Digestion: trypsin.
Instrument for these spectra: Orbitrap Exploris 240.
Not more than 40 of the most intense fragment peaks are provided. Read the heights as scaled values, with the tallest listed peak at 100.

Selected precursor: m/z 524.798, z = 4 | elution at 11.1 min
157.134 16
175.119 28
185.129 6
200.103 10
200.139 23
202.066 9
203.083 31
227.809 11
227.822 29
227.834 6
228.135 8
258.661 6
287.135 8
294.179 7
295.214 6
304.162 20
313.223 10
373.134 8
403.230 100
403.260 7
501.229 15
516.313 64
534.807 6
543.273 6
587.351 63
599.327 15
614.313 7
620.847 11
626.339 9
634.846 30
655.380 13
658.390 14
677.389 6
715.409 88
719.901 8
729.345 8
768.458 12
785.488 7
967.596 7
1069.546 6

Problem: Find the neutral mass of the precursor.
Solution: The expression (m/z − 1.00728) × 4 evaluates to 2095.163 Da.

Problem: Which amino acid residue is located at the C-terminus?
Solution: That is arginine (R).

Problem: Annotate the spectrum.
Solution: 175.119 = y_1 +R; 304.162 = y_2 +E; 403.230 = y_3 +V; 516.313 = y_4 +I; 258.661 = y_4^2; 587.351 = y_5 +A; 294.179 = y_5^2; 658.390 = y_6 +A; 715.409 = y_7 +G; 200.139 = b_2 +AK; 313.223 = b_3 +I; 655.380 = b_6 +NLD; 768.458 = b_7 +L; 534.807 = b_10^2 +KGD; 599.327 = b_11^2 +E; 634.846 = b_12^2 +A; 719.901 = b_14^2 +IG; 287.135 = y_2-NH3; 295.214 = b_3-H2O; 626.339 = b_12-NH3^2; 157.134 = int. AI-CO; 185.129 = int. AI; 200.103 = int. GAA; 228.135 = int. IN; 373.134 = int. GDEA

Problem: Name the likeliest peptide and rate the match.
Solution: AKINLDLKGDEAIGAAIVER (prob. 0.99)

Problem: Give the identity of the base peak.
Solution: m/z 403.230 is y_3: the last 3 residues (VER), charge 1+.

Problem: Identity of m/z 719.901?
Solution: The peak at m/z 719.901 belongs to b_14^2, i.e. the first 14 residues (AKINLDLKGDEAIG), charge 2+.